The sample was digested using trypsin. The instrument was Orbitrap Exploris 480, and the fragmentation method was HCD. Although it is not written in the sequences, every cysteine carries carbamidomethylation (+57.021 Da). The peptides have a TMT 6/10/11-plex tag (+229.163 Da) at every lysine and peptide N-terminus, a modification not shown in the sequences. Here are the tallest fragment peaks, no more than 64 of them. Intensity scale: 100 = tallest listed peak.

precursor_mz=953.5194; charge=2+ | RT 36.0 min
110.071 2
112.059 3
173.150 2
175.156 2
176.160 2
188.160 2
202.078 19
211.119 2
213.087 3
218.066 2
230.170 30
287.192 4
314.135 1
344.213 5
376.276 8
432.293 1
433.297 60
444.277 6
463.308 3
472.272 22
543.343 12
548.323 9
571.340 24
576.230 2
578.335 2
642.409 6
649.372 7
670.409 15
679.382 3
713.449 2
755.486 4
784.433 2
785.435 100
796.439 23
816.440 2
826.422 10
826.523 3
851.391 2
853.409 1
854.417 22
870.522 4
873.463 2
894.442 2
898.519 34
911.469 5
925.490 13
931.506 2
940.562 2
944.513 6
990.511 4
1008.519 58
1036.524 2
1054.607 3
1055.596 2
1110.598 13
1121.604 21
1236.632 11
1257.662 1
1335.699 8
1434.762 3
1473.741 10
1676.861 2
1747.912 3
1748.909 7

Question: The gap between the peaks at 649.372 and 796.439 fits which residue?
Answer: Gap of 147.067 observed, consistent with residue mass 147.068 for phenylalanine (F).

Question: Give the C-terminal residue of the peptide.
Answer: Lysine, K.

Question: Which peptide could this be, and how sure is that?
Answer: GGQVVDIPDFTN(+0.98)GK
Assignment confidence: 0.99

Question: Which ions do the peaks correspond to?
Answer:
m/z 785.435: b6
m/z 433.297: y2
m/z 1008.519: y7
m/z 898.519: b7
m/z 230.170: intact tag
m/z 571.340: b4
m/z 796.439: y5
m/z 472.272: b3
m/z 1121.604: y8
m/z 670.409: b5
m/z 1110.598: b9
m/z 543.343: a4
m/z 1236.632: y9
m/z 1473.741: b12
m/z 548.323: y3
m/z 376.276: y1
m/z 1335.699: y10
m/z 649.372: y4
m/z 444.277: a3
m/z 642.409: a5
m/z 944.513: precursor-H2O++
m/z 911.469: y6
m/z 344.213: b2
m/z 870.522: a7
m/z 287.192: b1
m/z 990.511: y7-H2O
m/z 1434.762: y11
m/z 213.087: int. PD
m/z 576.230: int. PDFTN(+0.98)
m/z 894.442: y6-NH3
m/z 1257.662: b10

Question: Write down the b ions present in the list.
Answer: b1, b2, b3, b4, b5, b6, b7, b9, b10 and b12.